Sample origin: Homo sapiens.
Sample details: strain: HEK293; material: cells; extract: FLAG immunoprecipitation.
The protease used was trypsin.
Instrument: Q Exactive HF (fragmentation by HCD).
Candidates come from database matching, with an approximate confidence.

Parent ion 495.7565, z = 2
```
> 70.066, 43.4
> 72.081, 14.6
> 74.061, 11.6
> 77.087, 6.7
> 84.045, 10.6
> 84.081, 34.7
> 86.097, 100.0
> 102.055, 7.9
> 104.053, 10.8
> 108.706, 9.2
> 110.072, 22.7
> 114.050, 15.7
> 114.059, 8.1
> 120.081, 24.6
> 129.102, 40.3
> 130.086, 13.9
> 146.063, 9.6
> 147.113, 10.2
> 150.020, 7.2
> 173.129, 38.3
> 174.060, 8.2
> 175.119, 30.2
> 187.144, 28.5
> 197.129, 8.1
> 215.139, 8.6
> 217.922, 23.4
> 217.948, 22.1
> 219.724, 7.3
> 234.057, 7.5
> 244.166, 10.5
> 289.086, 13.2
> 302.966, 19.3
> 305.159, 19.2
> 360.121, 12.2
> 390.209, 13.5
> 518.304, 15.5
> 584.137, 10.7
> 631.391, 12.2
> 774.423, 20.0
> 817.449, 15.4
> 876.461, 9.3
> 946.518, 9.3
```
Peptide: (ac)-MDALKSAGR
Probability correct: 0.99
Mods: acetylation on the N-terminus
Chemical formula: C40H71N13O14S
Calculated mass: 989.4964 Da
Mass error: +2.0 ppm
Bond coverage: 6 of 8
Species: Homo sapiens
Order taken from the database: S6-G8
Annotated peaks: 86.097 is immonium L/I; 84.081 is immonium K-NH3; 175.119 is y1; 518.304 is y5; 817.449 is y8; 390.209 is y4; 289.086 is b2; 360.121 is b3; 631.391 is y6; 104.053 is immonium M; 146.063 is a1; 174.060 is b1